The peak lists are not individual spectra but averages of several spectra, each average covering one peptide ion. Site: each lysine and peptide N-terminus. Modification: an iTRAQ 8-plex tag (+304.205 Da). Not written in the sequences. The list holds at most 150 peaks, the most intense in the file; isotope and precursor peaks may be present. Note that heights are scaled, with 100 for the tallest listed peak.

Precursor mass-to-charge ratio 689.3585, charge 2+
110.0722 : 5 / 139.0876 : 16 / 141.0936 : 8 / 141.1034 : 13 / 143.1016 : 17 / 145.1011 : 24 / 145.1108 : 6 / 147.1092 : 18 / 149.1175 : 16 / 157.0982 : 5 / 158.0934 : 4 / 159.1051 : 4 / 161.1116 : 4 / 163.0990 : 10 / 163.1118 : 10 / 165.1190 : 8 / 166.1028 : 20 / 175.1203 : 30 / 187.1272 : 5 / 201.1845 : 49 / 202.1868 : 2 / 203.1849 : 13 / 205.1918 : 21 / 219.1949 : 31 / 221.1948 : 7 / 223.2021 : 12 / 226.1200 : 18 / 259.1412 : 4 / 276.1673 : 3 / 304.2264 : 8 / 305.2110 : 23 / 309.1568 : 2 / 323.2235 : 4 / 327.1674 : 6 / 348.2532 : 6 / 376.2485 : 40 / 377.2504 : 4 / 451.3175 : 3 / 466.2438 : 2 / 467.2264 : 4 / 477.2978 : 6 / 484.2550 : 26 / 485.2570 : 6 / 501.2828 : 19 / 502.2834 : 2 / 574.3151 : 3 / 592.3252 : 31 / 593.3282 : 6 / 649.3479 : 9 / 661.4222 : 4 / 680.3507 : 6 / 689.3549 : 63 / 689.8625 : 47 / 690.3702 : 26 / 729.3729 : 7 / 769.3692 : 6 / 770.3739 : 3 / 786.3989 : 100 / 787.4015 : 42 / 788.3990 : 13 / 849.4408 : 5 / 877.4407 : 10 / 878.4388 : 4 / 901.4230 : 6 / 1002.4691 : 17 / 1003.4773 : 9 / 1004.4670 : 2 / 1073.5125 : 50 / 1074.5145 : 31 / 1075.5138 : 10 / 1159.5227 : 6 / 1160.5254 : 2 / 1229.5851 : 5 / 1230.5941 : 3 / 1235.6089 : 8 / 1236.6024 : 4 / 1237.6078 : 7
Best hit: ATDGPMPQTR
Match confidence: confident
Chemical formula: C50[13C]7H96N17[15N]O19S
Intensity explained: 56%
Residues whose order the peaks leave open: P5-M6, P7-Q8
Marked peaks:
158.0934,y1-NH3
175.1203,y1
226.1200,PQ internal
259.1412,y2-NH3
276.1673,y2
305.2110,whole tag
309.1568,PQT-H2O internal
327.1674,PQT internal
348.2532,a1
376.2485,b1
377.2504,b1 M+1
477.2978,b2
484.2550,y4-NH3
485.2570,y4-NH3 M+1
501.2828,y4
502.2834,y4 M+1
574.3151,b3-H2O
592.3252,b3
593.3282,b3 M+1
649.3479,b4
680.3507,precursor-H2O++
689.3549,precursor++
689.8625,precursor++ M+1
690.3702,precursor++ M+2
729.3729,y6
769.3692,y7-NH3
770.3739,y7-NH3 M+1
786.3989,y7
787.4015,y7 M+1
788.3990,y7 M+2
849.4408,a6
877.4407,b6
878.4388,b6 M+1
901.4230,y8
1002.4691,y9
1003.4773,y9 M+1
1004.4670,y9 M+2

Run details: Sample: Escherichia coli. MS/MS fragmentation: HCD.